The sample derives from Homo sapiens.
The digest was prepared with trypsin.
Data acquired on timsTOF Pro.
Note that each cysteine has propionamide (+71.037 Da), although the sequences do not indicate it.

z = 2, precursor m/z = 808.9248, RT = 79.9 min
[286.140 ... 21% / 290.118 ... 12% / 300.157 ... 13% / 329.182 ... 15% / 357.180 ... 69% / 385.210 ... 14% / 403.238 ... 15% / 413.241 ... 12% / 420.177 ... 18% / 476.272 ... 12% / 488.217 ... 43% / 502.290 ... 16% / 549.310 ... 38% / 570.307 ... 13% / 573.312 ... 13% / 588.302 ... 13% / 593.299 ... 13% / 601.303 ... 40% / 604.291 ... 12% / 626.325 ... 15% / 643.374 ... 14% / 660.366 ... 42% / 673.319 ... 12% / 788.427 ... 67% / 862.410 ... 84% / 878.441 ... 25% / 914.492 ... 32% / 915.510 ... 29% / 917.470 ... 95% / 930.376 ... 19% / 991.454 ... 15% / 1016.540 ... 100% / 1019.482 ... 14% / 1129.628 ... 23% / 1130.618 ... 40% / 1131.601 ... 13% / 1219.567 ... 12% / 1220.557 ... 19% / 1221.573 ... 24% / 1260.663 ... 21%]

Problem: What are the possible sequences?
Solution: DLGAMIVEQGTVLDR
Chance of being right: 99%
Could also be: none close

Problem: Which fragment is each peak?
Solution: 286.140 (b3), 329.182 (a4), 357.180 (b4), 488.217 (b5), 573.312 (a6), 601.303 (b6), 660.366 (y6), 788.427 (y7), 917.470 (y8), 1016.540 (y9), 1129.628 (y10), 1260.663 (y11)

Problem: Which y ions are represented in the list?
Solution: y6, y7, y8, y9, y10 and y11.